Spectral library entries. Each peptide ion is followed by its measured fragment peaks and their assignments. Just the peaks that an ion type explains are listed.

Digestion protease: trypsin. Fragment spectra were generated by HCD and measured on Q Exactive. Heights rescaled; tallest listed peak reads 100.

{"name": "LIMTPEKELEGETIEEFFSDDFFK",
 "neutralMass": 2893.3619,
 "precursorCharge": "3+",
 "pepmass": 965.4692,
 "peaks": [[199.1804, 100, "a2"], [227.1752, 76, "b2"], [270.1087, 18, "internal GET-H2O"], [288.1186, 29, "internal GET"], [294.1811, 35, "y2"], [316.1139, 7, "internal EGE"], [318.0935, 7, "internal SDD"], [355.1982, 14, "internal PEK"], [358.2160, 17, "b3"], [372.1770, 10, "internal ELE"], [387.1895, 15, "internal EKE"], [417.1599, 25, "internal EGET"], [441.2497, 29, "y3"], [459.2648, 14, "b4"], [465.1620, 18, "internal FSDD"], [484.2404, 10, "internal PEKE"], [556.2768, 19, "y4"], [671.3068, 16, "y5"], [726.3652, 15, "internal PEKELE"], [758.3358, 50, "y6"], [905.4048, 37, "y7"], [1052.4771, 30, "y8"], [1181.5167, 15, "y9"], [1292.5494, 6, "y10-H2O"], [1310.5621, 29, "y10"], [1471.7434, 6, "b13"]]}
Chance of being right: 90%

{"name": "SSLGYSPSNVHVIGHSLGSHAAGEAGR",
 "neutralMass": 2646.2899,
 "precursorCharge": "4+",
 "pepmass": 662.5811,
 "peaks": [[185.0918, 35, "internal SP"], [193.0969, 43, "internal GY-CO"], [195.0874, 9, "internal GH"], [201.1230, 16, "internal SL"], [209.1394, 15, "internal VH-CO"], [221.0918, 30, "internal GY"], [223.1073, 20, "internal YS-CO"], [237.1341, 19, "internal VH"], [240.1340, 9, "internal SLG-H2O"], [251.1023, 11, "internal YS"], [258.1447, 12, "internal SLG"], [270.1442, 52, "b3-H2O"], [281.1239, 9, "internal PSN-H2O"], [282.1183, 7, "internal GHS"], [290.1129, 10, "internal GYS-H2O"], [299.1346, 20, "internal PSN"], [303.1770, 30, "y3"], [308.1229, 15, "internal GYS"], [327.1659, 12, "b4-H2O"], [345.1766, 20, "b4"], [384.6907, 20, "y8++"], [386.1661, 11, "internal SPSN"], [398.2026, 16, "internal PSNV"], [456.7168, 14, "y10++"], [489.2402, 25, "y5"], [513.2590, 10, "y11++"], [535.2615, 20, "internal PSNVH"], [552.6180, 9, "y17+++"], [556.7751, 21, "y12++"], [560.2781, 58, "y6"], [623.6531, 8, "y19+++"], [625.3047, 23, "y13++"], [631.3154, 63, "y7"], [634.3294, 23, "internal PSNVHV"], [644.8106, 7, "y14-H2O++"], [645.3007, 10, "y14-NH3++"], [652.6636, 13, "y20+++"], [653.8140, 32, "y14++"], [685.0144, 100, "y21+++"], [701.3524, 10, "y15-H2O++"], [710.3570, 41, "y15++"], [714.0252, 70, "y22+++"], [759.8907, 32, "y16++"], [768.3755, 28, "y8"], [787.3850, 24, "y24+++"], [828.4200, 60, "y17++"], [855.4042, 12, "y9"], [877.9557, 9, "y18++"], [912.4268, 47, "y10"], [934.9820, 7, "y19++"], [978.4907, 11, "y20++"], [1025.5128, 15, "y11"], [1027.0190, 36, "y21++"], [1070.5334, 9, "y22++"], [1112.5435, 30, "y12"], [1306.6233, 17, "y14"], [1419.7037, 18, "y15"]]}
Chance of being right: 99%

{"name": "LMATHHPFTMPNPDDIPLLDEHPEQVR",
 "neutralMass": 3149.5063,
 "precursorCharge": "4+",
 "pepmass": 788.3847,
 "peaks": [[217.1365, 35, "a2"], [227.1026, 5, "internal PE"], [229.1180, 6, "internal DI"], [235.1183, 7, "internal HP"], [239.1132, 6, "internal TH"], [245.1309, 21, "b2"], [249.0979, 6, "internal EH-H2O"], [267.1081, 9, "internal EH"], [274.1869, 5, "y2"], [275.1248, 7, "internal HH"], [324.2282, 6, "internal IPL"], [328.1135, 100, "internal PDD"], [346.1754, 11, "b6++"], [355.1609, 5, "internal PEQ"], [376.1703, 6, "internal THH"], [383.2057, 6, "y6++"], [402.2455, 11, "y3"], [439.2542, 18, "internal DIPL"], [441.1971, 21, "internal PDDI"], [442.1577, 9, "internal NPDD"], [447.2098, 12, "internal ATHH"], [454.2328, 8, "internal PEQV"], [468.2308, 9, "b8++"], [509.7498, 42, "b9-H2O++"], [518.7559, 20, "b9++"], [526.2811, 6, "a5"], [536.2676, 5, "b5-H2O"], [538.2471, 5, "internal PDDIP"], [539.2098, 19, "internal PNPDD"], [554.2759, 10, "b5"], [561.7808, 13, "y9++"], [568.2969, 6, "internal PLLDE"], [575.2698, 12, "b10-H2O++"], [584.2770, 7, "b10++"], [591.6322, 9, "y15+++"], [618.3239, 7, "y10++"], [628.3408, 92, "y5"], [663.3385, 25, "a6"], [666.8480, 87, "y11++"], [673.3213, 5, "b6-H2O"], [689.8226, 7, "b12++"], [691.3327, 44, "b6"], [705.3555, 14, "internal PLLDEH"], [723.3890, 11, "y12++"], [723.8924, 11, "y12++ isotope"], [765.3998, 31, "y6"], [780.9070, 6, "y13++"], [781.4086, 9, "y13++ isotope"], [853.3726, 6, "b15++"], [853.8756, 6, "b15++ isotope"], [886.9432, 23, "y15++"], [887.4464, 30, "y15++ isotope"], [894.4428, 27, "y7"], [935.4540, 7, "b8"], [1009.4669, 27, "y8"], [1018.4893, 13, "b9-H2O"], [1036.5071, 6, "b9"], [1122.5509, 17, "y9"], [1149.5310, 10, "b10-H2O"], [1167.5420, 18, "b10"], [1235.6431, 8, "y10"], [1332.6902, 64, "y11"]]}
Chance of being right: 99%

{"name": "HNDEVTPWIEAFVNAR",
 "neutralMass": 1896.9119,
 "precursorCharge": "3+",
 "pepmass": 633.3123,
 "peaks": [[158.0923, 11, "y1-NH3"], [159.0914, 27, "imm W"], [171.1125, 8, "internal TP-CO"], [173.0918, 8, "internal EA-CO"], [173.1284, 13, "internal VT-CO"], [175.1187, 36, "y1"], [183.0762, 4, "internal EA-H2O"], [183.1127, 8, "internal VT-H2O"], [186.0870, 7, "internal NA"], [186.1236, 6, "internal VN-CO"], [191.1176, 6, "internal AF-CO"], [199.1075, 5, "internal TP"], [201.0867, 12, "internal EA"], [201.1231, 28, "internal VT"], [214.1183, 6, "internal VN"], [215.1387, 21, "internal IE-CO"], [219.1127, 5, "internal AF"], [229.1180, 13, "internal EV"], [230.0769, 8, "internal ND"], [235.0821, 5, "b2-NH3"], [243.1336, 19, "internal IE"], [246.1556, 9, "y2"], [252.1086, 20, "b2"], [256.1438, 34, "internal PW-CO"], [284.1389, 55, "internal PW"], [314.1706, 6, "internal IEA"], [339.6452, 17, "b6-H2O++"], [343.1737, 14, "y3-NH3"], [348.1551, 5, "internal EAF"], [348.6506, 5, "b6++"], [349.1256, 10, "b3-H2O"], [359.1190, 5, "internal NDE"], [360.1982, 30, "y3"], [367.1362, 14, "b3"], [388.1709, 6, "b7-H2O++"], [397.1764, 5, "b7++"], [397.2225, 6, "internal PWI"], [459.2671, 32, "y4"], [468.1838, 4, "a4"], [496.1776, 26, "b4"], [526.2659, 8, "internal PWIE"], [567.2501, 9, "a5"], [595.2469, 30, "b5"], [606.3351, 55, "y5"], [677.3719, 75, "y6"], [678.2836, 63, "b6-H2O"], [696.2937, 51, "b6"], [788.4016, 7, "y7-H2O"], [806.4142, 100, "y7"], [919.4982, 39, "y8"], [951.4305, 10, "a8"], [961.4112, 8, "b8-H2O"], [979.4244, 38, "b8"], [1105.5795, 10, "y9"], [1202.6323, 6, "y10"]]}
Chance of being right: 99%